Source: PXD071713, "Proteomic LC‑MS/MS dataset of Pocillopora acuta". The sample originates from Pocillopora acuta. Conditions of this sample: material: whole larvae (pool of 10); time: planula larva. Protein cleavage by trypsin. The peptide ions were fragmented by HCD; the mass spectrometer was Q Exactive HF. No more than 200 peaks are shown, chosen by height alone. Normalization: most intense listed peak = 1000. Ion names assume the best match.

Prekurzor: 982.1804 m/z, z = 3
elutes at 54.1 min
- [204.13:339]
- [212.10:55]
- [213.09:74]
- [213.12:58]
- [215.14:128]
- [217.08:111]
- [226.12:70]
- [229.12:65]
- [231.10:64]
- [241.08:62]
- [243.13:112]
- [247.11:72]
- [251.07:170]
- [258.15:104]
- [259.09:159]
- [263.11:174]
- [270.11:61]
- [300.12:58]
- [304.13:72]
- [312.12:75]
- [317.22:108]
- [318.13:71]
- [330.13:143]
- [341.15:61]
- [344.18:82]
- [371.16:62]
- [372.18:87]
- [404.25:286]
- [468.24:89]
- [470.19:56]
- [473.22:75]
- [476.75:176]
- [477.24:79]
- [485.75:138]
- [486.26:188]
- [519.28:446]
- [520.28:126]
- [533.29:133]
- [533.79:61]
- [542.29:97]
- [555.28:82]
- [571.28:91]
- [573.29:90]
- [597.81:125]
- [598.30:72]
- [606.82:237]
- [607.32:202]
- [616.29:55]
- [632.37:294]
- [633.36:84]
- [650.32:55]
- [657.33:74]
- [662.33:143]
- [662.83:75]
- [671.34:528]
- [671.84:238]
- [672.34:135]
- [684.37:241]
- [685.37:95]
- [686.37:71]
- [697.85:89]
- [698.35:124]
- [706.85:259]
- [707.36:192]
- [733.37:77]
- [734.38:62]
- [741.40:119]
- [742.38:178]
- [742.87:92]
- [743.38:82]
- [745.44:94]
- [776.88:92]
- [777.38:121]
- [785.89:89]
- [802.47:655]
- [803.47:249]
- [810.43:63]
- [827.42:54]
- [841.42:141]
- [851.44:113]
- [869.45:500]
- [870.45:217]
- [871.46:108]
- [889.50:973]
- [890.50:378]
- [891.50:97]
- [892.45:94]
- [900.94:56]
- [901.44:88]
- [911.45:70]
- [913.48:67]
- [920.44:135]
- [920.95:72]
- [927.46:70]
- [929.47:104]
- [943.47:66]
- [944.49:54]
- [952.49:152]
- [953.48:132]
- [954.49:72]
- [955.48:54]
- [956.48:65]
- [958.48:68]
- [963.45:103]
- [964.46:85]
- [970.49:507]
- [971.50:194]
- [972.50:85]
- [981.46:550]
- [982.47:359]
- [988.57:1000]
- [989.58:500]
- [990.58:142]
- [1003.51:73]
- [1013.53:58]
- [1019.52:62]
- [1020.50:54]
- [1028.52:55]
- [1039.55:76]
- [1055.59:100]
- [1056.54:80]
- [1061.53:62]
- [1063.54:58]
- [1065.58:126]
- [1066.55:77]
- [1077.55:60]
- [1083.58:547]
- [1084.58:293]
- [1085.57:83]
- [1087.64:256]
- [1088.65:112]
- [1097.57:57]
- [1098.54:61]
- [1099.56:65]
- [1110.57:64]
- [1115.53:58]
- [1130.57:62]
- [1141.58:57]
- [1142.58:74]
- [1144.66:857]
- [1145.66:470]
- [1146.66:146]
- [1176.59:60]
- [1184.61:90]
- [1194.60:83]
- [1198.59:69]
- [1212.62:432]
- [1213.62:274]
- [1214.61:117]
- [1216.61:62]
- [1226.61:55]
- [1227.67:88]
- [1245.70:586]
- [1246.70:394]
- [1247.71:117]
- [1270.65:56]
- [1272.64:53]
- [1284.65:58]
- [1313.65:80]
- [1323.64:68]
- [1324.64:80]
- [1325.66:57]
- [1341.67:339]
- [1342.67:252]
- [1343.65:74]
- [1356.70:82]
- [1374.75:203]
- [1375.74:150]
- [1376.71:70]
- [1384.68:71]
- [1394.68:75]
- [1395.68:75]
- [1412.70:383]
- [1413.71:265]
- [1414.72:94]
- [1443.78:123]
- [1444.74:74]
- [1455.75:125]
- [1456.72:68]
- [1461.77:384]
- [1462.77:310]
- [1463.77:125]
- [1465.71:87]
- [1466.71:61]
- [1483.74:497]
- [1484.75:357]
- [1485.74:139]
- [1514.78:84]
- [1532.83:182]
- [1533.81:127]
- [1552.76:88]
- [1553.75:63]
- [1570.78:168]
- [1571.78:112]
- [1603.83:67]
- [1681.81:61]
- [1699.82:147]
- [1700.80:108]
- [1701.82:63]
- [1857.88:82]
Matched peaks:
- y2 +GK, 204.13
- y3 +I, 317.22
- y4 +S, 404.25
- y5 +D, 519.28
- y6 +I, 632.37
- y7 +L, 745.44
- y8 +G, 802.47
- y9 +S, 889.50
- y10 +V, 988.57
- y11 +V, 1087.64
- y12 +G, 1144.66
- y13 +T, 1245.70
- y14 +E, 1374.75
- y15 +S, 1461.77
- y16 +A, 1532.83
- b5, 571.28
- b6 +L, 684.37
- b7 +G, 741.40
- b8 +Q, 869.45
- b9 +T, 970.49
- b9^2, 485.75
- b10 +L, 1083.58
- b10^2, 542.29
- b11 +E, 1212.62
- b11^2, 606.82
- b12 +E, 1341.67
- b12^2, 671.34
- b13 +A, 1412.70
- b13^2, 706.85
- b14 +A, 1483.74
- b14^2, 742.38
- b15 +S, 1570.78
- b15^2, 785.89
- b16 +E, 1699.82
- b17^2 +T, 900.94
- b18 +G, 1857.88
- b20^2 +VV, 1028.52
- y15-H2O, 1443.78
- y15-NH3, 1444.74
- b8-H2O, 851.44
- b9-H2O, 952.49
- b9-NH3, 953.48
- b9-H2O^2, 476.75
- b10-H2O, 1065.58
- b10-NH3, 1066.55
- b10-H2O^2, 533.29
- b11-H2O, 1194.60
- b11-H2O^2, 597.81
- b11-NH3^2, 598.30
- b12-H2O, 1323.64
- b12-NH3, 1324.64
- b12-H2O^2, 662.33
- b13-H2O, 1394.68
- b13-NH3, 1395.68
- b13-H2O^2, 697.85
- b13-NH3^2, 698.35
- b14-H2O, 1465.71
- b14-H2O^2, 733.37
- b15-H2O, 1552.76
- b15-H2O^2, 776.88
- b15-NH3^2, 777.38
- b16-H2O, 1681.81
- b16-H2O^2, 841.42
- b18-H2O^2, 920.44
- b20-H2O^2, 1019.52
- a10, 1055.59
- a14, 1455.75
- int(ET-H2O), 213.09
- int(TL), 215.14
- int(SE), 217.08
- int(DL), 229.12
- int(ET), 231.10
- int(EE-H2O), 241.08
- int(LE), 243.13
- int(TGV), 258.15
- int(EE), 259.09
- int(SET-H2O), 300.12
- int(EEA-H2O), 312.12
- int(SET), 318.13
- int(EEA), 330.13
- int(TLE), 344.18
- int(LEE), 372.18
- int(TLEE), 473.22
- b9-H2O^2 13C, 477.24
- y5 13C, 520.28
- b10-H2O^2 13C, 533.79
- b11^2 13C, 607.32
- b12-H2O^2 13C, 662.83
- b12^2 13C, 671.84
- b12^2 13C2, 672.34
- b13^2 13C, 707.36
- y8 13C, 803.47
- b8 13C, 870.45
- y9 13C, 890.50
- y9 13C2, 891.50
- b17^2 13C, 901.44
- b18-H2O^2 13C, 920.95
- b9-NH3 13C, 954.49
- b9 13C, 971.50
- b9 13C2, 972.50
- y10 13C, 989.58
- y10 13C2, 990.58
- b10 13C, 1084.58
- y11 13C, 1088.65
- y12 13C, 1145.66
- y12 13C2, 1146.66
- b11 13C, 1213.62
- y13 13C, 1246.70
- y13 13C2, 1247.71
- b12 13C, 1342.67
- b13 13C, 1413.71
- b13 13C2, 1414.72
- y15 13C, 1462.77
- y15 13C2, 1463.77
- b14-H2O 13C, 1466.71
- b14 13C, 1484.75
- b14 13C2, 1485.74
- b15-H2O 13C, 1553.75
- b15 13C, 1571.78
What it could be:
1) EAVRDLGQTLEEAASETGVVSGLIDSIGK [90%]
Monoisotopic mass: 2943.5037 Da
Explained intensity: 77%
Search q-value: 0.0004
Residues the ladder does not order: E1-D5, G28-K29